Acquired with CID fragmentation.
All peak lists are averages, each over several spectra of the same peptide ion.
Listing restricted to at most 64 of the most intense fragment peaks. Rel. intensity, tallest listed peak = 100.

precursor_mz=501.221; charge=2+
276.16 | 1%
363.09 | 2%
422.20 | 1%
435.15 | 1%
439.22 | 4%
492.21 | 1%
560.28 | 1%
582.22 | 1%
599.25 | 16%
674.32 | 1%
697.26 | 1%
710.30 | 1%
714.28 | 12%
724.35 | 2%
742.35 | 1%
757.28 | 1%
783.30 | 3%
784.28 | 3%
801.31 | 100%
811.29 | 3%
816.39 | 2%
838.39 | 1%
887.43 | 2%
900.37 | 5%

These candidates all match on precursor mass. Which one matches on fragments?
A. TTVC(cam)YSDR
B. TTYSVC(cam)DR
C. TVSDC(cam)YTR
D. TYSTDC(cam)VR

Candidate C. Matched b and y ions stand at 1 for A, 1 for B, 6 for C and 1 for D.

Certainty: very high
Interpreted peaks:
* 801.31 = y6+
* 599.25 = y4+
* 714.28 = y5+
* 900.37 = y7+
* 439.22 = y3+
* 784.28 = y6-NH3+
* 783.30 = y6-H2O+
* 363.09 = int(SDC(cam))
* 492.21 = prec-H2O++
* 582.22 = y4-NH3+
* 422.20 = y3-NH3+
* 276.16 = y2+
* 697.26 = y5-NH3+